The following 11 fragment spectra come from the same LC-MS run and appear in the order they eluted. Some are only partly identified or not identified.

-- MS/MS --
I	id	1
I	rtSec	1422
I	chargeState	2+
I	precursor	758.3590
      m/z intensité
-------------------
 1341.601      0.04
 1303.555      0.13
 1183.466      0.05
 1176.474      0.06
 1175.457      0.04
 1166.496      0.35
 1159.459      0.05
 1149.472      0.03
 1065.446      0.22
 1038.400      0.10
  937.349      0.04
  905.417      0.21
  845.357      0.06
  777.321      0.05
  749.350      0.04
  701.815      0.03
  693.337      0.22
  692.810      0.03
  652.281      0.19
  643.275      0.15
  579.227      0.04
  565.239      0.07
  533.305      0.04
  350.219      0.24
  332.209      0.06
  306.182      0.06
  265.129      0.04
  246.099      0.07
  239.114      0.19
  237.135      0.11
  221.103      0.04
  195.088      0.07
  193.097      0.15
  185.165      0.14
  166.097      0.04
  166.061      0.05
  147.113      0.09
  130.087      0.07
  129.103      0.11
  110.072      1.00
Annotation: 110.07 [imm H], 1166.50 [y10], 350.22 [b3], 1065.45 [y9], 905.42 [y8], 239.11 [int HT], 652.28 [y11^2], 643.28 [y11-18^2], 185.17 [a2], 1303.56 [y11], 129.10 [y1-18], 237.14 [int VH], 147.11 [y1], 130.09 [y1-17], 332.21 [b3-18], 845.36 [b7], 1159.46 [b10], 221.10 [int HT-18], 749.35 [precursor-18^2], 692.81 [y12-18^2], 701.82 [y12^2], 1149.47 [y10-17]
Best match: IVHTC(+57.02)PDC(+57.02)PGPIK with a sodium ion in place of a proton (+21.982 Da) (unlocalised) [probable]

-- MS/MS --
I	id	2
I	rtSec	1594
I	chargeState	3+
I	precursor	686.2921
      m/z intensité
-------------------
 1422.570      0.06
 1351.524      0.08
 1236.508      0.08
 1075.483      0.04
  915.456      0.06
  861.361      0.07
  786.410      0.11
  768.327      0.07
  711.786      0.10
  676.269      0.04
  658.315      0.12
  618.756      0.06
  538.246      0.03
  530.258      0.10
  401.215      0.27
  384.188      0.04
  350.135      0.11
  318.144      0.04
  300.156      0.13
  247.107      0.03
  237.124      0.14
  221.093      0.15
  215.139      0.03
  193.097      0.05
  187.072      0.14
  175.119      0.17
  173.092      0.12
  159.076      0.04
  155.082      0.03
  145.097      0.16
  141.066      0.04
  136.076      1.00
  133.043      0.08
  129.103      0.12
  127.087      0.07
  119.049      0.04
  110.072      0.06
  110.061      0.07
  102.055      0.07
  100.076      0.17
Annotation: no assignments
Best match: not identified

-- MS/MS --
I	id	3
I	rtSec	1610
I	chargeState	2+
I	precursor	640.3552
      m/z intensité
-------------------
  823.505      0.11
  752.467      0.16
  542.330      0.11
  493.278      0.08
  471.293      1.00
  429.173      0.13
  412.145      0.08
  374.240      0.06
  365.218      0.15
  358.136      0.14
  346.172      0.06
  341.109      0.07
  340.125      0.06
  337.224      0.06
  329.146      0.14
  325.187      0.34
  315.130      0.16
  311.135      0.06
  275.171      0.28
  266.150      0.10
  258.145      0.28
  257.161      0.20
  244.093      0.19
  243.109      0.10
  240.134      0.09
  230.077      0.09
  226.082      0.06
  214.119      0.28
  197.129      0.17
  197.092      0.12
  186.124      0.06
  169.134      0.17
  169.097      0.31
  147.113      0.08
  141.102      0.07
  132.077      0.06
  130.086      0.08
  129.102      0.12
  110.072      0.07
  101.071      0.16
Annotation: 471.29 [y4], 325.19 [int PVQ], 169.10 [int PA], 275.17 [y2], 258.15 [y2-17], 214.12 [b2], 257.16 [y2-18], 244.09 [int N(+0.98)Q], 169.13 [int PV-28], 197.13 [int PV], 315.13 [int N(+0.98)QA], 101.07 [imm Q], 752.47 [y7], 365.22 [int PAPV], 358.14 [int NN(+0.98)Q], 329.15 [b3], 429.17 [int NN(+0.98)QA], 197.09 [b2-17], 129.10 [y1-18], 542.33 [y5], 823.51 [y8], 266.15 [int PAP], 230.08 [int NN(+0.98)], 493.28 [int PAPVQ], 147.11 [y1], 130.09 [y1-17], 141.10 [int PA-28], 311.14 [b3-18], 374.24 [y3], 186.12 [a2]
Best match: VNN(+0.98)QALPAPVQK [probable]

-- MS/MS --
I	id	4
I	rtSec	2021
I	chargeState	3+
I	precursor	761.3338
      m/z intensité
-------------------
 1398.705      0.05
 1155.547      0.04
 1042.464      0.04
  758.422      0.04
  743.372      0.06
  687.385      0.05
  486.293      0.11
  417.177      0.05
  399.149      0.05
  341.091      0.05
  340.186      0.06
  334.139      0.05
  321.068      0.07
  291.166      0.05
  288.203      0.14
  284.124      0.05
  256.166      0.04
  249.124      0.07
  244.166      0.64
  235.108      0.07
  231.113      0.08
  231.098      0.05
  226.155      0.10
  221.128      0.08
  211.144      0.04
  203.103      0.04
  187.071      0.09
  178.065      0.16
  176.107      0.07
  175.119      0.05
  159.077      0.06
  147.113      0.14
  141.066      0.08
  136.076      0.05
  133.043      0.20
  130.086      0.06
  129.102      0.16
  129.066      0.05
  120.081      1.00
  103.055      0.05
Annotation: 120.08 [imm F], 244.17 [y2], 133.04 [imm C(cam)], 129.10 [y1-18], 147.11 [y1], 226.16 [y2-18], 187.07 [b2], 221.13 [int FT-28], 231.11 [int FT-18], 249.12 [int FT], 321.07 [int C(+57.02)C(+57.02)], 159.08 [a2], 130.09 [y1-17], 1398.71 [y12], 399.15 [int PADD], 687.39 [y6], 129.07 [int AG], 334.14 [b3], 284.12 [int PAD], 231.10 [int TE], 417.18 [b4-18], 203.10 [int TE-28], 758.42 [y7], 211.14 [int IP]
Best match: ADFTEC(+57.02)C(+57.02)PADDK(+114.03)AGC(+57.02)LIPK [unlikely]

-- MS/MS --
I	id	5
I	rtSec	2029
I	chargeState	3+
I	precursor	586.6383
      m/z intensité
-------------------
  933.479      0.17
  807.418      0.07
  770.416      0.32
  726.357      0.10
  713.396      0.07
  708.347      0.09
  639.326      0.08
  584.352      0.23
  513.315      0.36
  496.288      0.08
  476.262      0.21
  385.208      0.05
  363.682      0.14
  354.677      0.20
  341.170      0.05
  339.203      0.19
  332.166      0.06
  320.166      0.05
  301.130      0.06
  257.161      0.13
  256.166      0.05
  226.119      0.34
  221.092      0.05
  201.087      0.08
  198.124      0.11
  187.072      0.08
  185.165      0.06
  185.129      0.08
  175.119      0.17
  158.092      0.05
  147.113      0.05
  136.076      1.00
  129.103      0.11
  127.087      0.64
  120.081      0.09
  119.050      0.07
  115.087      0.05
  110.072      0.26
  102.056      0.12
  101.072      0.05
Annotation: 175.12 [y1], 726.36 [b7], 708.35 [b7-18], 639.33 [b6], 158.09 [y1-17]
Best match: (+57.02)-GPGWALSLRC(+57.02)SRGAGR [unlikely]

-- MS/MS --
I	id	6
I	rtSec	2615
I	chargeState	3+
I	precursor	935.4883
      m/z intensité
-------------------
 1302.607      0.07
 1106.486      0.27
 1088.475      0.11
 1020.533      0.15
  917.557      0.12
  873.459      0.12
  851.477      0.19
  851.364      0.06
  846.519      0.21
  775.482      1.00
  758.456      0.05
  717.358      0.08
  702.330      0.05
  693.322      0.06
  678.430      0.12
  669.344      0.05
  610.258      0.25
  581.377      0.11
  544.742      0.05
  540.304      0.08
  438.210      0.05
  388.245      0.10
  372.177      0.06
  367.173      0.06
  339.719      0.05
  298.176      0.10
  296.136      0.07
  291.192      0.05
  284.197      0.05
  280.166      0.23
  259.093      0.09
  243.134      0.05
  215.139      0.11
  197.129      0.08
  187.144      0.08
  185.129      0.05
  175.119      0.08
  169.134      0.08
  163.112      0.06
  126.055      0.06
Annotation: 775.48 [y7], 1106.49 [b12], 610.26 [b6], 280.17 [int PVT-18], 846.52 [y8], 917.56 [y9], 678.43 [y6], 215.14 [int TI], 581.38 [y5], 1088.48 [b12-18], 298.18 [int PVT], 388.25 [y7^2], 259.09 [int EE], 169.13 [int PV-28], 187.14 [int TI-28], 175.12 [y1], 197.13 [int PV], 540.30 [int PVTIE], 1302.61 [b14], 296.14 [b2], 693.32 [b15-18^2], 372.18 [int IEE], 851.36 [b9], 367.17 [b3], 758.46 [y7-17], 544.74 [b12-18^2], 185.13 [int LA], 702.33 [b15^2], 669.34 [int PVTIEE], 243.13 [int IE], 438.21 [b4], 339.72 [y6^2], 291.19 [y5^2]
Best match: TH(+57.02)AAGDPSGPSAPVTIEELAAPPPPVLR [possible]; or (+57.02)-THAAGDPSGPSAPVTIEELAAPPPPVLR [unlikely]
The doubt is over which residue is modified.

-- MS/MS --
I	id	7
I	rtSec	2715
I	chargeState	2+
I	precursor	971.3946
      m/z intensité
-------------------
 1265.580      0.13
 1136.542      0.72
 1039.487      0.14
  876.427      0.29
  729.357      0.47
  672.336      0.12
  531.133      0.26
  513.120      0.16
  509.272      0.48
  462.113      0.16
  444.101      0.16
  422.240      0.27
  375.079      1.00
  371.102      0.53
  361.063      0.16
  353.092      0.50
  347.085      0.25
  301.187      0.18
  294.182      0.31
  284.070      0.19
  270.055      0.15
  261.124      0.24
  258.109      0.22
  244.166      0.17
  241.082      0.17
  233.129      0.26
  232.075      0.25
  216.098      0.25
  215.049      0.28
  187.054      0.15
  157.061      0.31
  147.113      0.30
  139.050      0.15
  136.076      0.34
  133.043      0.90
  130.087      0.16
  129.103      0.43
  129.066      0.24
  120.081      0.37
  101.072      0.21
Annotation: 375.08 [b3], 133.04 [imm C(cam)], 1136.54 [y10], 509.27 [y5], 729.36 [y7], 129.10 [y1-18], 120.08 [imm F], 136.08 [imm Y], 294.18 [y2], 147.11 [y1], 876.43 [y8], 215.05 [b2], 422.24 [y4], 233.13 [int PY-28], 531.13 [b5-18], 232.08 [int AC(+57.02)], 347.09 [a3], 216.10 [int SQ], 129.07 [int GA], 261.12 [int PY], 258.11 [int QE], 101.07 [imm Q], 462.11 [b4], 444.10 [b4-18], 130.09 [y1-17], 187.05 [a2], 1039.49 [y9], 1265.58 [y11], 672.34 [y6]
Best match: C(+39.99)AC(+57.02)SSQEPYFGYSGAFK [likely]

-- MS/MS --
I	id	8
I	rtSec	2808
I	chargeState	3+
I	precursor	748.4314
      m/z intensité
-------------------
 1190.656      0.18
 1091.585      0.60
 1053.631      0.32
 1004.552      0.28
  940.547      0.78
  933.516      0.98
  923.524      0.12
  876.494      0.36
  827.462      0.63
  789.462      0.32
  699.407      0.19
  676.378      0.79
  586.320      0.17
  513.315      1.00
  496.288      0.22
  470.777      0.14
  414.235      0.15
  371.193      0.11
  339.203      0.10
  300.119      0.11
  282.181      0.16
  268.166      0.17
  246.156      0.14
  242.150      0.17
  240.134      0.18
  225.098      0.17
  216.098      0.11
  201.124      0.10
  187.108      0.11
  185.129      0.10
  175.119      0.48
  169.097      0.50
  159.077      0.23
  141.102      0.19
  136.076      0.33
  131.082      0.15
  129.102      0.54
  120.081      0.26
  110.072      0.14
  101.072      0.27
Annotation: 513.32 [y5], 933.52 [y9], 676.38 [y6], 940.55 [b8], 827.46 [b7], 1091.59 [y11], 169.10 [int PA], 175.12 [y1], 876.49 [y8], 136.08 [imm Y], 1053.63 [b9], 789.46 [y7], 1004.55 [y10], 101.07 [imm Q], 159.08 [int SA], 496.29 [y5-17], 699.41 [b6], 141.10 [int PA-28], 1190.66 [y12], 268.17 [int PAV], 586.32 [b5], 242.15 [int LQ], 414.24 [b7^2], 131.08 [int SA-28], 246.16 [y2], 470.78 [b8^2], 923.52 [b8-17], 371.19 [int QEL], 187.11 [int VS], 216.10 [int SAG], 339.20 [int PAVA], 201.12 [int TV]
Best match: KTVQELQLLVSAGSLYPAVAR [likely]

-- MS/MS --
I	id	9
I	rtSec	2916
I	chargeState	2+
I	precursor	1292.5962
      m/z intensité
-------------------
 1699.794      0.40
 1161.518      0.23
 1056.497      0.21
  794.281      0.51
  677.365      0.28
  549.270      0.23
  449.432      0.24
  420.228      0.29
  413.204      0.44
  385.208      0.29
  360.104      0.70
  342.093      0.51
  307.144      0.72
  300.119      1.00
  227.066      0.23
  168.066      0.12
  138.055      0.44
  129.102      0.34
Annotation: 300.12 [int PSD], 307.14 [y2], 360.10 [b3], 342.09 [b3-18], 413.20 [int DLPS], 1699.79 [y15], 129.10 [y1-18], 420.23 [y3], 677.37 [y5], 227.07 [b2-18], 1161.52 [y9], 549.27 [y4], 1056.50 [y19^2]
Best match: EDDLPSDLPALAADFAEDKEIC(+57.02)K plus a sodium ion in place of a proton (+21.982 Da), site not determined [possible]

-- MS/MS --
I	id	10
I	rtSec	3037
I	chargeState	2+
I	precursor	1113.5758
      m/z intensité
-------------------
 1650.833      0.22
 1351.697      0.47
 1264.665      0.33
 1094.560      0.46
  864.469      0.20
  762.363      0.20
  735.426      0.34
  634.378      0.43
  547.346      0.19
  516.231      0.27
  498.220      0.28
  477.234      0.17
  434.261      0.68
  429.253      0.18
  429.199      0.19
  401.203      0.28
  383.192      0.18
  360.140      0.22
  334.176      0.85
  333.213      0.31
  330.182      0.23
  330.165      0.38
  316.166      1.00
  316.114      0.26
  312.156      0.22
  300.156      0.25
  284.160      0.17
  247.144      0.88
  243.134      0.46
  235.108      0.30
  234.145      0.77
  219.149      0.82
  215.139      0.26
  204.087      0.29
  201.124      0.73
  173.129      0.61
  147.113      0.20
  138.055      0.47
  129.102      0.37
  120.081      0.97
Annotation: 316.17 [b3-18], 120.08 [imm F], 247.14 [b2], 334.18 [b3], 219.15 [a2], 234.15 [y2], 201.12 [int SL], 434.26 [y4], 173.13 [int SL-28], 1351.70 [y13], 243.13 [int LE], 1094.56 [y10], 634.38 [y6], 330.17 [int SLE], 129.10 [y1-18], 735.43 [y7], 1264.67 [y12], 333.21 [y3], 235.11 [int FS], 401.20 [int SLEA], 316.11 [int EAD], 215.14 [int IT], 300.16 [int ADL], 1650.83 [y16], 360.14 [int TEE], 312.16 [int SLE-18], 147.11 [y1], 762.36 [b7], 864.47 [y8], 547.35 [y5], 429.20 [int LEAD], 429.25 [b4-18], 477.23 [int FSLE]
Best match: VFSLEADLSGITEETSLTVSK [likely]

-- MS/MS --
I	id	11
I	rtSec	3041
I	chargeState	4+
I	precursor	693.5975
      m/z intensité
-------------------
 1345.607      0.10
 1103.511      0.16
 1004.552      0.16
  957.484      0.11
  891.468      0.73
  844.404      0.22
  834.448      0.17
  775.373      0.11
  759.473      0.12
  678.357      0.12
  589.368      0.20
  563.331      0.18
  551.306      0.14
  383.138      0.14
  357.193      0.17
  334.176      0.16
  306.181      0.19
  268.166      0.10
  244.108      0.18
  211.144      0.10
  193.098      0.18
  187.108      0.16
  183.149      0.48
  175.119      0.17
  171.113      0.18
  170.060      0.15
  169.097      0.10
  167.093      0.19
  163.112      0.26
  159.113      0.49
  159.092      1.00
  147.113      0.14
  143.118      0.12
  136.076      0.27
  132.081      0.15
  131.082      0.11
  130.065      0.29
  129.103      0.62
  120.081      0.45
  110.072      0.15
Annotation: 159.09 [imm W], 129.10 [y1-18], 159.11 [a2], 120.08 [imm F], 844.40 [b8], 357.19 [int IWG], 187.11 [b2], 1103.51 [y9], 110.07 [imm H], 147.11 [y1], 957.48 [b9], 775.37 [y6], 1345.61 [y11], 169.10 [b2-18]
Best match: SVDGKEDLIWGLLNQAQEH(+57.02)FGTEK [unlikely]; or SVDGKEDLIWGLLNQAQEHFGTE(+57.02)K [unlikely]
The doubt is over which residue is modified.

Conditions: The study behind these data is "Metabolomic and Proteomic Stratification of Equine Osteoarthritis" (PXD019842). Species of origin: Equus caballus. Experimental condition: material: synovial fluid; extract: native (no depletion). enzyme=trypsin. Measurements were performed with Q Exactive as the instrument.